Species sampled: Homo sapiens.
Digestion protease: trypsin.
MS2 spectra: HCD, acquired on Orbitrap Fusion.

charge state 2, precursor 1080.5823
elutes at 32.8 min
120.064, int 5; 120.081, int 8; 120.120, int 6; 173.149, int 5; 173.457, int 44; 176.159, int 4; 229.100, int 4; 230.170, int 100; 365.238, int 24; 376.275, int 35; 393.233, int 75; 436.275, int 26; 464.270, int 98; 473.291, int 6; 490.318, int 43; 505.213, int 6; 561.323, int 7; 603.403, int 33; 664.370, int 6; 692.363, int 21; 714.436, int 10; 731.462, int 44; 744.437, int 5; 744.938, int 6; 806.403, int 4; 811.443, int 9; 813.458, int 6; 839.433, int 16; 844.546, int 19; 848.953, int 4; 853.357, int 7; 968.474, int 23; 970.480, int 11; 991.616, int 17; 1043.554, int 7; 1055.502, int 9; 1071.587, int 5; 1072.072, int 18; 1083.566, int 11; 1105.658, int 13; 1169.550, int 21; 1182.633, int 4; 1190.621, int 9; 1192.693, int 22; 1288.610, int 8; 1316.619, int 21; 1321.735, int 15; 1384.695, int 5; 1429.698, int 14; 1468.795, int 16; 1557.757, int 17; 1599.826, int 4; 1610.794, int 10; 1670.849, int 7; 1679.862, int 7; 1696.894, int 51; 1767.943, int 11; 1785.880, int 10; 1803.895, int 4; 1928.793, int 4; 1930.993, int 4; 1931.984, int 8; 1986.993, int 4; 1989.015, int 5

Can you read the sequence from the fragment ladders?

The neutral mass is 2159.150 Da for the 2+ precursor at m/z 1080.5823.

Here is the y series, read from the C-terminus and starting from water plus a proton (19.018):
y1 376.275: +357.257 = K(+229.16)
y2 490.318: +114.043 = N
y3 603.403: +113.085 = L/I
y4 731.462: +128.059 = Q
y5 844.546: +113.084 = L/I
y6 991.616: +147.070 = F
y7 1105.658: +114.042 = N
y8 1192.693: +87.035 = S
y9 1321.735: +129.042 = E
y10 1468.795: +147.060 = F
y11 1599.826: +131.031 = M
y12 1696.894: +97.068 = P
y13 1767.943: +71.049 = A
Last y -> MH+ (whole peptide): 392.21 = Y with the terminal +229.16

Here is the b series, read from the N-terminus and starting from a proton (1.007):
b1 393.233: +392.226 = Y with the terminal +229.16
b2 464.270: +71.037 = A
b3 561.323: +97.053 = P
b4 692.363: +131.040 = M
b5 839.433: +147.070 = F
b6 968.474: +129.041 = E
b7 1055.502: +87.028 = S
b8 1169.550: +114.048 = N
b9 1316.619: +147.069 = F
b10 1429.698: +113.079 = L/I
b11 1557.757: +128.059 = Q
b12 1670.849: +113.092 = L/I
What remains between the final b ion and the whole peptide (MH+, less water)? 471.30 = a gap that fits K(+229.16) + N (order open)

(tmt)-YAPMFESNFIQINK(tmt) is the matched peptide, and its calculated mass is 2159.149 Da. These steps cannot tell L from I.

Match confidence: very high
Peak annotations: 120.081: F immonium, 229.100: int(PM), 230.170: tag ion, 365.238: a1, 376.275: y1, 393.233: b1, 436.275: a2, 464.270: b2, 473.291: y2-NH3, 490.318: y2, 505.213: int(PMFE), 561.323: b3, 603.403: y3, 664.370: a4, 692.363: b4, 714.436: y4-NH3, 731.462: y4, 811.443: a5, 839.433: b5, 844.546: y5, 848.953: y12(2+), 968.474: b6, 991.616: y6, 1055.502: b7, 1071.587: parent-H2O(2+), 1072.072: parent-NH3(2+), 1105.658: y7, 1169.550: b8, 1192.693: y8, 1316.619: b9, 1321.735: y9, 1429.698: b10, 1468.795: y10, 1557.757: b11, 1599.826: y11, 1670.849: b12, 1679.862: y12-NH3, 1696.894: y12, 1767.943: y13